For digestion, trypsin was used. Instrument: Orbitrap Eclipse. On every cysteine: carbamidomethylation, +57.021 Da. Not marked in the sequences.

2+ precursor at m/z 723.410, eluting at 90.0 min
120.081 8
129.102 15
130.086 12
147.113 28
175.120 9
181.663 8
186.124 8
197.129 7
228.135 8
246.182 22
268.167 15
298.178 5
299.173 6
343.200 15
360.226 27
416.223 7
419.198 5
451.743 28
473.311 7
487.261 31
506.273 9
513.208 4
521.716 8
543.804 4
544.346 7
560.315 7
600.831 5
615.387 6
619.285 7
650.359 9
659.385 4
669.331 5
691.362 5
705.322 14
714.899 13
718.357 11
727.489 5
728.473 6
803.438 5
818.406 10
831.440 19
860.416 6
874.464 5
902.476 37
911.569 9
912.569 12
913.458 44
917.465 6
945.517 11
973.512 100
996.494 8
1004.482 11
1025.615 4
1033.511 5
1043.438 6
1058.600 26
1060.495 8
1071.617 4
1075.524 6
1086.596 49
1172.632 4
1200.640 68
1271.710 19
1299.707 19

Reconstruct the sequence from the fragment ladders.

From precursor m/z 723.410 and charge 2+, the neutral mass comes to 1444.805 Da.

y ions read from the C-terminal end; the starting point is water plus a proton (19.018):
y1 147.113: +128.095 = K
y2 246.182: +99.069 = V
y3 360.226: +114.044 = N
y4 473.311: +113.085 = L/I
y5 544.346: +71.035 = A
y6 615.387: +71.041 = A
y7 728.473: +113.086 = L/I
y? 1071.617: +343.144 = residues not identified by this step
Spacing between the final y ion and MH+: 374.20 = residues not identified by this step

b-ion series, N-terminus onward, starting at 1.007 (a proton):
b? 619.285: +618.278 = residues not identified by this step
b? 718.357: +99.072 = V
b? 831.440: +113.083 = L/I
b? 902.476: +71.036 = A
b? 973.512: +71.036 = A
b? 1086.596: +113.084 = L/I
b? 1200.640: +114.044 = N
b? 1299.707: +99.067 = V
From the end of the b ladder to the whole peptide (MH+, less water): 128.10 = K

Joining the ladders at b 619.285 and y 1071.617: 244.08 = a gap consistent with D + E, or M(+15.99) + P

Together the steps give <gap 374.20><gap 244.08>VLAALNVK, with each open stretch written as its mass. L = Leu or Ile.

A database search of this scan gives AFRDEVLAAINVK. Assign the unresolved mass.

AFR accounts for the 374.20 gap (calc. 374.207).
DE accounts for the 244.08 gap (calc. 244.070).
Calculated mass 1444.804 Da; observed 1444.805 Da.

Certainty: 99%
Fragment assignments: y1 +K (147.11), y2 +V (246.18), y3 +N (360.23), y4 +I (473.31), y5 +A (544.35), y6 +A (615.39), y7 +L (728.47), y10 +DEV (1071.62), b5 (619.29), b6 +V (718.36), b7 +L (831.44), b7 2+ (416.22), b8 +A (902.48), b8 2+ (451.74), b9 +A (973.51), b9 2+ (487.26), b10 +I (1086.60), b10 2+ (543.80), b11 +N (1200.64), b11 2+ (600.83), b12 +V (1299.71), b12 2+ (650.36), y1-H2O (129.10), y1-NH3 (130.09), y3-NH3 (343.20), a9 (945.52), a10 (1058.60), a12 (1271.71), p-NH3 2+ (714.90), internal IN (228.14), internal AIN (299.17), imm F (120.08)